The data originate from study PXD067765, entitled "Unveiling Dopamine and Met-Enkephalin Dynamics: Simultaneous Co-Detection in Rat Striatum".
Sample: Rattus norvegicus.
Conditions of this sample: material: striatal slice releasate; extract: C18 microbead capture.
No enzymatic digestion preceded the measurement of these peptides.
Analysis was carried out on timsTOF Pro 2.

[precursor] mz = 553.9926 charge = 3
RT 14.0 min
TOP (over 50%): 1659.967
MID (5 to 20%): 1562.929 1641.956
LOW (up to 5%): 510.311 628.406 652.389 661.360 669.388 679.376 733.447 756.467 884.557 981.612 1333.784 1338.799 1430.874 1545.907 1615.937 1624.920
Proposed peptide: PPKSPATPKQLRLIN
Chance of being right: 99%
Calculated mass: 1658.9832 Da
Mass error: -16.4 ppm
Share of listed intensity explained: 85%
Cleavages seen: 7 of 14
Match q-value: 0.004
Protein match: Microtubule-associated protein 2 (Map2, P15146)
Location: 1653-1667
Protein's organism: Rattus norvegicus
Order taken from the database: S4-T7, L11-N15
Fragment assignments:
y5: 628.406
b7-H2O: 661.360
y12^2: 669.388
b7: 679.376
y13^2: 733.447
y6: 756.467
y7: 884.557
y8: 981.612
y14-NH3: 1545.907
y14: 1562.929
prec: 1659.967